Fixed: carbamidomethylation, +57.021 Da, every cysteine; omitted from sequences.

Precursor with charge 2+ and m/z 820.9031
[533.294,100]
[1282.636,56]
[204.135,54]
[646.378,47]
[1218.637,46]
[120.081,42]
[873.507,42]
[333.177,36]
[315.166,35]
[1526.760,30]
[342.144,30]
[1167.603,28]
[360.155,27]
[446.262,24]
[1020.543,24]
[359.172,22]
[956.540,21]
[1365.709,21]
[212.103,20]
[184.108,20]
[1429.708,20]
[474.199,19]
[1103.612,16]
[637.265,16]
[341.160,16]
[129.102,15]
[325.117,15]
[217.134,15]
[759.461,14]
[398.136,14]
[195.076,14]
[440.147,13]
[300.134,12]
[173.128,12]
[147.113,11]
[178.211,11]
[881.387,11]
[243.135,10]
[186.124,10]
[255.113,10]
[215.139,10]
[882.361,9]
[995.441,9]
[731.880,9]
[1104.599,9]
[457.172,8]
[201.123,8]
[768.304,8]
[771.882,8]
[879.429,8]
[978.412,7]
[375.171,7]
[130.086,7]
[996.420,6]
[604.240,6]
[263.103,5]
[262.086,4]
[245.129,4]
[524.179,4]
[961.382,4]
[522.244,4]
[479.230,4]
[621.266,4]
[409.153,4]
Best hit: NPFDFM[Oxidation]NLISLEGK
P(correct): 99%
Lower-ranked matches: none close
Modified residues: oxidation on M6 | Monoisotopic mass: 1639.7916 Da | Intensity explained: 85% | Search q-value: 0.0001 | Measured neutral mass: 1639.792 Da
Peak identities:
147.113 y1
204.135 y2
333.177 y3
446.262 y4
533.294 y5
646.378 y6
759.461 y7
873.507 y8
1020.543 y9
1167.603 y10
1282.636 y11
1429.708 y12
1526.760 y13
212.103 b2
359.172 b3
474.199 b4
621.266 b5
768.304 b6
129.102 y1-H2O
130.086 y1-NH3
186.124 y2-H2O
315.166 y3-H2O
956.540 y9-CH4SO
1103.612 y10-CH4SO
1218.637 y11-CH4SO
1365.709 y12-CH4SO
195.076 b2-NH3
341.160 b3-H2O
342.144 b3-NH3
457.172 b4-NH3
604.240 b5-NH3
978.412 b8-NH3
184.108 a2
173.128 IS-CO internal
201.123 IS internal
215.139 LE-CO internal
217.134 PF-CO internal
243.135 LE internal
245.129 PF internal
262.086 M[Oxidation]N internal
263.103 FD internal
360.155 PFD internal
375.171 M[Oxidation]NL internal
409.153 FM[Oxidation]N internal
524.179 DFM[Oxidation]N internal
120.081 imm(F)

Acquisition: Species listed for the study: Spodoptera frugiperda and Trichoplusia ni. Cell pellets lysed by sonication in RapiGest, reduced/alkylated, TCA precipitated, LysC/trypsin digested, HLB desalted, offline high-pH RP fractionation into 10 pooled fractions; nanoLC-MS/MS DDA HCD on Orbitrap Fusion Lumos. Sample conditions: strain: High Five; material: cells; extract: tryptic peptides, high pH reversed-phase prefractionated; method: MaxQuant Andromeda peak list, HCD FTMS. The proteins were cleaved with trypsin. Processing: isotope clusters collapsed and converted to charge 1; other peaks left as measured.